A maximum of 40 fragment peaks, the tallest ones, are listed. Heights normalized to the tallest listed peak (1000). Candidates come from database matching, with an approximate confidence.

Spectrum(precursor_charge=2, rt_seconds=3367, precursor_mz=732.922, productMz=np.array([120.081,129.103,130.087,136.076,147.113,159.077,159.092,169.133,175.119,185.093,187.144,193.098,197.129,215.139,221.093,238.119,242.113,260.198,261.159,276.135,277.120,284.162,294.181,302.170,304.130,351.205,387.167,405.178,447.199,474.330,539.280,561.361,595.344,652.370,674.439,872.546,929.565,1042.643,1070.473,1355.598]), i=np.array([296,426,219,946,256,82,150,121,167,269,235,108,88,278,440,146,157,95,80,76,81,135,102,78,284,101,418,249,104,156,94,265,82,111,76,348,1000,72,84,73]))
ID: YGTTIGPTISTIIK
Estimated probability: 0.99
Theoretical neutral mass: 1463.8235 Da
Share of listed intensity explained: 68%
Bonds covered: 9 of 13
Observed mass: 1463.829 Da
Stretches of unproven order: Y1-G2, P7-T8, T11-I12
Explained peaks:
m/z 129.103: y1-H2O
m/z 130.087: y1-NH3
m/z 136.076: imm(Y)
m/z 147.113: y1
m/z 159.077: int GT
m/z 187.144: int TI-CO
m/z 193.098: a2
m/z 197.129: int TI-H2O
m/z 215.139: int TI
m/z 221.093: b2
m/z 260.198: y2
m/z 284.162: int TIS-H2O
m/z 302.170: int TIS
m/z 304.130: b3-H2O
m/z 405.178: b4-H2O
m/z 474.330: y4
m/z 561.361: y5
m/z 674.439: y6
m/z 872.546: y8
m/z 929.565: y9
m/z 1042.643: y10

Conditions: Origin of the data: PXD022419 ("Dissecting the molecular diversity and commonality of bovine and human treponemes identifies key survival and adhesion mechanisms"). Recorded for this sample: material: cell pellet. Protein digestion was performed with trypsin. Recorded on Q Exactive.